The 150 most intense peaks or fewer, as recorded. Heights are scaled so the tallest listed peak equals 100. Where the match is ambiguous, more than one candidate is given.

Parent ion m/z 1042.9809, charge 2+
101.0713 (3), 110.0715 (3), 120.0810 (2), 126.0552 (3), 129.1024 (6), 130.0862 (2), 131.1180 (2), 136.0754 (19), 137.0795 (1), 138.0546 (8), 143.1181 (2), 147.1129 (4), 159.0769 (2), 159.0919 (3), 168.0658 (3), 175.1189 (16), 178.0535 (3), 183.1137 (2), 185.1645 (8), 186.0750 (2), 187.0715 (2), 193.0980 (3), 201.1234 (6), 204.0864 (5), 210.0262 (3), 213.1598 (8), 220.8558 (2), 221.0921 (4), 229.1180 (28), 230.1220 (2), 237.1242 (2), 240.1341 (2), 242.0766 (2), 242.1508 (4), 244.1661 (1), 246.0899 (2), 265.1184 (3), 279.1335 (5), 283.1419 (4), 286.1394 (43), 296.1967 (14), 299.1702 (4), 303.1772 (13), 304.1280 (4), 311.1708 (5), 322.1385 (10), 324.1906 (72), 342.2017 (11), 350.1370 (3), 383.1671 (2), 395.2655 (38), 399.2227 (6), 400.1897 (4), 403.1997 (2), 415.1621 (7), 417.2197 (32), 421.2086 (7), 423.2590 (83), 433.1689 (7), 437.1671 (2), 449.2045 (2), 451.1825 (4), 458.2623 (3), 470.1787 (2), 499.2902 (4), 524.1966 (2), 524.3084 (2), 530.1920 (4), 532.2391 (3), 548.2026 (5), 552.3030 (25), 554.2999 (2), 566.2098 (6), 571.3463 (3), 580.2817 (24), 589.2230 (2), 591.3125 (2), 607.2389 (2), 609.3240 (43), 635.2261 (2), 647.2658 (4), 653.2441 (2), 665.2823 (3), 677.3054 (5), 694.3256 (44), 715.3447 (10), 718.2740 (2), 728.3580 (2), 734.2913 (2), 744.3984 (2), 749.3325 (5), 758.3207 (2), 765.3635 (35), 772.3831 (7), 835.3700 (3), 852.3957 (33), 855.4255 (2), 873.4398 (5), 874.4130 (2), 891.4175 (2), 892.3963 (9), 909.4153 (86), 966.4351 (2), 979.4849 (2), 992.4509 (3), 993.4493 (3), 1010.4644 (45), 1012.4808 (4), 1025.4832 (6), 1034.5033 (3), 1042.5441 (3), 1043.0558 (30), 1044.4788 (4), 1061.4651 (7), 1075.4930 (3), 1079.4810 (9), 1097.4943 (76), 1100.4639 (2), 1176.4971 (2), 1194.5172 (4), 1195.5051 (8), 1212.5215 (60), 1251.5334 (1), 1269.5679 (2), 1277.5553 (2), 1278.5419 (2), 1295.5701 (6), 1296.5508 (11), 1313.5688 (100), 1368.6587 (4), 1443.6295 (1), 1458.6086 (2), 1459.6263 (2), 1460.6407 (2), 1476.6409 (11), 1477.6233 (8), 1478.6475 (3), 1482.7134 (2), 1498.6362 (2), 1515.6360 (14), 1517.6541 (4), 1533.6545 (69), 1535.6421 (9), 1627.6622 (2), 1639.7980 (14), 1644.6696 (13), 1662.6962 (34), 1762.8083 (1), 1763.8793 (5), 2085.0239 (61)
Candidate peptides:
* (pyro)-QVIVEGYTDSTGSANYNQR 99%
Calculated mass: 2083.9447 Da; Intensity explained: 76%
Assignments: 101.0713 is immonium Q; 136.0754 is immonium Y; 137.0795 is immonium Y M+1; 159.0769 is internal-TG; 175.1189 is y1+; 183.1137 is a2+; 185.1645 is internal-VI-CO; 187.0715 is internal-EG; 193.0980 is b2-H2O+; 201.1234 is internal-VE-CO; 213.1598 is internal-VI; 221.0921 is internal-GY; 229.1180 is internal-VE; 230.1220 is internal-VE M+1; 237.1242 is internal-YT-CO; 265.1184 is internal-YT; 286.1394 is internal-VEG; 296.1967 is a3+; 303.1772 is y2+; 304.1280 is internal-GYT-H2O; 322.1385 is internal-GYT; 324.1906 is b3+; 342.2017 is internal-IVE; 350.1370 is internal-EGY; 395.2655 is a4+; 399.2227 is internal-IVEG; 400.1897 is y3-NH3+; 417.2197 is y3+; 423.2590 is b4+; 437.1671 is internal-GYTD; 449.2045 is internal-VEGY; 451.1825 is internal-EGYT; 524.3084 is a5+; 552.3030 is b5+; 580.2817 is y4+; 591.3125 is b6-H2O+; 609.3240 is b6+; 677.3054 is y5-NH3+; 694.3256 is y5+; 758.3207 is y14-H2O++; 765.3635 is y6+; 772.3831 is b7+; 835.3700 is y7-NH3+; 852.3957 is y7+; 855.4255 is b8-H2O+; 873.4398 is b8+; 892.3963 is y8-NH3+; 909.4153 is y8+; 992.4509 is y9-H2O+; 1010.4644 is y9+; 1075.4930 is b10+; 1079.4810 is y10-H2O+; 1097.4943 is y10+; 1194.5172 is y11-H2O+; 1195.5051 is y11-NH3+; 1212.5215 is y11+; 1295.5701 is y12-H2O+; 1296.5508 is y12-NH3+; 1313.5688 is y12+; 1476.6409 is y13+; 1515.6360 is y14-H2O+; 1533.6545 is y14+; 1662.6962 is y15+

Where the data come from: Enzyme used for proteolysis: trypsin. Fragment m/z values are singly charged equivalents where a charge could be assigned, and as recorded otherwise.